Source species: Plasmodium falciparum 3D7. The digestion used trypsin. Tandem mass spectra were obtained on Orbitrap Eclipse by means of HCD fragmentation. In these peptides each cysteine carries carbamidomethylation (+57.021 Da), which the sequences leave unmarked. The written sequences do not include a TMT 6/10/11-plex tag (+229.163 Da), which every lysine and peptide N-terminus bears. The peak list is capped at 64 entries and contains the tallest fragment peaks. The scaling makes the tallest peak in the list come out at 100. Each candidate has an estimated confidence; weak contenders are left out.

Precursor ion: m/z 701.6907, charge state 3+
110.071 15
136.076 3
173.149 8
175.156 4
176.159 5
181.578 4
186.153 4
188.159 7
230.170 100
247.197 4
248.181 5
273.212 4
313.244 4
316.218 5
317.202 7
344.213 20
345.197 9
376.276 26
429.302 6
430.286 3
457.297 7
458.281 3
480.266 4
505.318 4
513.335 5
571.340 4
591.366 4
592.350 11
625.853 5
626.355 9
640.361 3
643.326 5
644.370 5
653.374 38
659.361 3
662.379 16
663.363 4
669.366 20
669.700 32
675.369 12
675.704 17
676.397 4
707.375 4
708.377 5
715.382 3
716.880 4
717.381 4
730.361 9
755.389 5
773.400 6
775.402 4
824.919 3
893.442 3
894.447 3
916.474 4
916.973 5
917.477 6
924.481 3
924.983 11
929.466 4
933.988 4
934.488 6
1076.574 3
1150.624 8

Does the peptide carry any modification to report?
Yes. On the peptide: phosphorylation on S4.

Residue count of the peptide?
Peptide length = 12 residues.

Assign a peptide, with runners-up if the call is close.
* NINS[+79.9663]DKGEDSEK (99%)

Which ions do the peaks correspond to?
y1 at 376.276 | y2 at 505.318 | y3 at 592.350 | y4 at 707.375 | y6 at 893.442 | y7^2+ at 625.853 | b1 at 344.213 | b2 at 457.297 | b3 at 571.340 | b4-98 at 640.361 | b5-98 at 755.389 | a1 at 316.218 | a2 at 429.302 | tag ion at 230.170 | y6 13C at 894.447